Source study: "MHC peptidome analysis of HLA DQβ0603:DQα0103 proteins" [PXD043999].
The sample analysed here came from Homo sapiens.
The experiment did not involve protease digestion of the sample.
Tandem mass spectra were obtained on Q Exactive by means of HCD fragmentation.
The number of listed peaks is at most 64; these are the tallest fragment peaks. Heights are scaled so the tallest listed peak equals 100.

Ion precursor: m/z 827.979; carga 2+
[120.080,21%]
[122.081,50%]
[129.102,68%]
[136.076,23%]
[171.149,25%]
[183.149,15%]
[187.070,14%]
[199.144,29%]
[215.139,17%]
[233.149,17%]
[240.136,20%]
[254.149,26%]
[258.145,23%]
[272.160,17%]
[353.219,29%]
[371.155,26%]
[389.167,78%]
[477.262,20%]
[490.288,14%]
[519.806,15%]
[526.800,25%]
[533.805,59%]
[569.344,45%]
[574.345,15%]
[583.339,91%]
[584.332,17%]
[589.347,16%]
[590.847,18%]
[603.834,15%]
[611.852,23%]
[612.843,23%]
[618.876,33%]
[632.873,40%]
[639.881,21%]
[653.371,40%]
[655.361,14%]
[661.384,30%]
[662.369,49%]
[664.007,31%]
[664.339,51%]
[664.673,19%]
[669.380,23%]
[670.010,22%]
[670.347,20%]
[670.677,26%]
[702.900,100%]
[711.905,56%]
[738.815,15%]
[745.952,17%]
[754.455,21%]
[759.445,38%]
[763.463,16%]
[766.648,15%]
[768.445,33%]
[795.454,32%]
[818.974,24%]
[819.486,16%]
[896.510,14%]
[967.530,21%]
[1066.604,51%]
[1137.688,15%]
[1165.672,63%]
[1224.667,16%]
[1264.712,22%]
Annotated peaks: a2 at 183.149; y2-H2O at 215.139; y2 at 233.149; int. VGT-H2O at 240.136; int. TAV-H2O at 254.149; int. VGT at 258.145; int. TAV at 272.160; y5 at 490.288; b10 2+ at 533.805; b11 2+ at 583.339; y6 at 589.347; b12 2+ at 632.873; b13 2+ at 661.384; b14-H2O 2+ at 702.900; b14 2+ at 711.905; b15-H2O 2+ at 759.445; b15 2+ at 768.445; b7 at 795.454; parent-H2O 2+ at 818.974; b8 at 896.510; b9 at 967.530; b10 at 1066.604; b11 at 1165.672; b12 at 1264.712
Suggested sequence: LPGRENKTAVVVGTIT
Assignment confidence: 99%
Other candidates: none
Modifications: none | Bond coverage: 9 of 15 | Protein: Large ribosomal subunit protein eL18 (RPL18, Q07020) | Protein's organism: Homo sapiens | Order not fixed by the main ion series: L1-K7